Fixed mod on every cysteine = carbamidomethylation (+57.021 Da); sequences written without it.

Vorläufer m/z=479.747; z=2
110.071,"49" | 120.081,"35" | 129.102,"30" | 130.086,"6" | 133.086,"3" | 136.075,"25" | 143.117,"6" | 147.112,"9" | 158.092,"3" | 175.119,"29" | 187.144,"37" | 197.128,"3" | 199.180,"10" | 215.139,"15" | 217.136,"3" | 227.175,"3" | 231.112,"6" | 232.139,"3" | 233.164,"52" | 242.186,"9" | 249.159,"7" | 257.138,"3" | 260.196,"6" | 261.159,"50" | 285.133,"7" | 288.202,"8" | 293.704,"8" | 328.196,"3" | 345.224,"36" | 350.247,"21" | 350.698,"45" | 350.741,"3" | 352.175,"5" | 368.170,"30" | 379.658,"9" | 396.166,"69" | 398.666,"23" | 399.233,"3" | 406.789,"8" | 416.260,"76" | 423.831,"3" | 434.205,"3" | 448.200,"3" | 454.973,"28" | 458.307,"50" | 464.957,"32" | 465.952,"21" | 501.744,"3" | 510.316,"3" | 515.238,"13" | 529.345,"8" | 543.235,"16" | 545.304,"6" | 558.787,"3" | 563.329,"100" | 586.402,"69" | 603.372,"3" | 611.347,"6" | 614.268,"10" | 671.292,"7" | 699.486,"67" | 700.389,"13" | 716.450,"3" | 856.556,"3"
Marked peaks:
mz,ion
563.329,y5
416.260,y4
396.166,b3
110.071,imm(H)
350.698,y6 2+
345.224,y3
120.081,imm(F)
368.170,a3
175.119,y1
543.235,b4
700.389,y6
515.238,a4
614.268,b5
288.202,y2
671.292,b6
285.133,internal FH
231.112,a2
257.138,internal FH-CO
399.233,y4-NH3
328.196,y3-NH3
158.092,y1-NH3
Sequence: (pyro)-QFHFAGIR, almost certain
Modified residues: cyclisation to pyroglutamate on the N-terminus
Chemical formula: C46H63N13O10
Calculated monoisotopic mass: 957.4821 Da
Bond coverage: 6 of 7
Source protein: Protein FAM83D (FAM83D, Q9H4H8)
Protein positions: 532-539
Measured neutral mass: 957.479 Da
Stretches of unproven order: Q1-F2

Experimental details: The sample originates from Homo sapiens. Digested with trypsin. The experiment used HCD for fragmentation.